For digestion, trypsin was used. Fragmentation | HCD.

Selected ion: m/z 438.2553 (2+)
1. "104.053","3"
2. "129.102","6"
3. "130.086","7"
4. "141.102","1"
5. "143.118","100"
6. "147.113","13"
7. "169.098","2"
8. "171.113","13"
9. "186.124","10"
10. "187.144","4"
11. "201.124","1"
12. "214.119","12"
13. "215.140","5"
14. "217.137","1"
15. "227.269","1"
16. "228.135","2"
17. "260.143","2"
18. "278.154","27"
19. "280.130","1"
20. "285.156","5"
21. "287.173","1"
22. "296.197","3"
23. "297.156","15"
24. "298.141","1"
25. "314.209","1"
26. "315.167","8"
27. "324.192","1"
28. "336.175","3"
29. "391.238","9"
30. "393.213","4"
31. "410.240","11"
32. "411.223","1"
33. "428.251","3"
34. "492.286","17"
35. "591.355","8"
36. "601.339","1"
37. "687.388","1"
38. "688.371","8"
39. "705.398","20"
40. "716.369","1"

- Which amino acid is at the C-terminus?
  That is lysine (K).

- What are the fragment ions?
  - y1 +K, 147.11
- y2 +M, 278.15
- y3 +I, 391.24
- y4 +T, 492.29
- y5 +V, 591.36
- y6 +N, 705.40
- b2 +GL, 171.11
- b3 +N, 285.16
- y1-H2O, 129.10
- y1-NH3, 130.09
- y2-H2O, 260.14
- y5-H2O++, 287.17
- y6-H2O, 687.39
- y6-NH3, 688.37
- a2, 143.12
- internal-NV-CO, 186.12
- internal-TI-CO, 187.14
- internal-VT, 201.12
- internal-NV, 214.12
- internal-TI, 215.14
- internal-LN, 228.14
- internal-VTI-H2O, 296.20
- internal-NVT-H2O, 297.16
- internal-VTI, 314.21
- internal-NVT, 315.17
- internal-LNVT, 428.25
- Imm-M, 104.05

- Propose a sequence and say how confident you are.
  GLNVTIMK
Match probability: 99%
Other contenders: n/a